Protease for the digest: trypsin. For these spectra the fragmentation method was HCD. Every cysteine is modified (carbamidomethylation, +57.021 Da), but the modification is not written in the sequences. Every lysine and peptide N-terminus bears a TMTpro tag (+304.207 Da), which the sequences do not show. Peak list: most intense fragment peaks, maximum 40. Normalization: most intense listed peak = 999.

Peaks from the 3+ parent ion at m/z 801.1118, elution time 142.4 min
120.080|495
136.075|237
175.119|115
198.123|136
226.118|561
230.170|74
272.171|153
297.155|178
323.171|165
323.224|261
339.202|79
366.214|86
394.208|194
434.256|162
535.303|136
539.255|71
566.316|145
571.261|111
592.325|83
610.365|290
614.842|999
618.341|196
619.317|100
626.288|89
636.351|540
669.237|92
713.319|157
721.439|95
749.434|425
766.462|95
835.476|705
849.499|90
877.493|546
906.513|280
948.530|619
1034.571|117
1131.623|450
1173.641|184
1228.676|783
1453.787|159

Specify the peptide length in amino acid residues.
19 residues in total.

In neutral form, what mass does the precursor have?
2400.314 Da; that is (m/z − 1.00728) times 3.

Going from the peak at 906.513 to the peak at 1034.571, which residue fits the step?
The gap equals 128.058 and corresponds to glutamine (Q), which has a residue mass of 128.059.

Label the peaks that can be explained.
y1 175.119; y2 272.171; y5 610.365; y7 835.476; y8 906.513; y9 1034.571; y10 1131.623; y10++ 566.316; y11 1228.676; y11++ 614.842; y13 1453.787; b1 434.256; b2 535.303; b3 636.351; b4 749.434; b5 877.493; b6 948.530; b8 1173.641; b3-H2O 618.341; a4 721.439; a5 849.499; int(PQ-CO) 198.123; int(PQ) 226.118; int(QAP) 297.155; int(PQP) 323.171; int(QPL) 339.202; int(APQP) 394.208; int(PQPPQA) 619.317

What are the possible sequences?
1. ETTLQAPQPPQAPQPLQPR (prob. 0.99)

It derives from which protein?
Isoform 3 of Periphilin-1 (PPHLN1, Q8NEY8-3), residues 347 to 365.

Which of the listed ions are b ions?
b1, b2, b3, b4, b5, b6 and b8.